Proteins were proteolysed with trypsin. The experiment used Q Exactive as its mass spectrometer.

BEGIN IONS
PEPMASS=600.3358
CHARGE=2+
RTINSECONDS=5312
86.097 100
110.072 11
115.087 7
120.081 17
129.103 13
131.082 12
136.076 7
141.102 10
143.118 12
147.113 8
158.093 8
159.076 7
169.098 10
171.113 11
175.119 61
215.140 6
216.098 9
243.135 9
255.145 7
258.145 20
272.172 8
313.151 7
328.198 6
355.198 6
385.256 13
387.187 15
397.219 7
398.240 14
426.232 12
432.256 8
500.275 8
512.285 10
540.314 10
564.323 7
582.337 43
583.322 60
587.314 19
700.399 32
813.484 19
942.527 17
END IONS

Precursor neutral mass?
Mass (neutral) 1198.657 Da, computed as (m/z − 1.00728) × 2.

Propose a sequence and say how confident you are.
SGIEILSDLPR [very high]

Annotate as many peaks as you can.
L/I immonium 86.10; int GI-CO 143.12; y1-NH3 158.09; int GI 171.11; y1 175.12; int IE-CO 215.14; int IE 243.14; y2-NH3 255.15; b3 258.15; y2 272.17; y3 385.26; b4 387.19; y7-H2O²⁺ 398.24; b5 500.28; y5 587.31; y7 813.48; y8 942.53